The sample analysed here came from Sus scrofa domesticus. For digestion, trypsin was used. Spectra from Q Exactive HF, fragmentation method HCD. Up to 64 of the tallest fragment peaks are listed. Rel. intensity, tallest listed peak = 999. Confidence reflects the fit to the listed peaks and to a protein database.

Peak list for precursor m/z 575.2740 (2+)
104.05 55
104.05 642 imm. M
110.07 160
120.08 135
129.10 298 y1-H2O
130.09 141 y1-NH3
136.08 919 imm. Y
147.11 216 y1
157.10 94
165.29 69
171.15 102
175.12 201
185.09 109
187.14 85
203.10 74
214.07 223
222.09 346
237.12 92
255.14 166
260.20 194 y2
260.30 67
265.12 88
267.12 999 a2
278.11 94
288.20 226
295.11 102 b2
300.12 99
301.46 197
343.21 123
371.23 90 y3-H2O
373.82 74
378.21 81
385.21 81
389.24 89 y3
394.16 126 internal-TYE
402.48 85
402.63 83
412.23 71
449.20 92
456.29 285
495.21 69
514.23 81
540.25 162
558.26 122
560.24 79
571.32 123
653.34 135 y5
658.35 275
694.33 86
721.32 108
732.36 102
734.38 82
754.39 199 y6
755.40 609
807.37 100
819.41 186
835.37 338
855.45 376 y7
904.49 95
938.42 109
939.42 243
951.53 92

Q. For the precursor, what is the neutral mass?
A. First m/z − 1.00728, then × 2: 1148.533 Da.

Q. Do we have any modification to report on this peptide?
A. Nope.

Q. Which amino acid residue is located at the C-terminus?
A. K, lysine.

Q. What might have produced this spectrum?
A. MYTTTYELK, high

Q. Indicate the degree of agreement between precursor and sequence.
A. From the calculated m/z, 575.2785, an error of -7.7 ppm follows.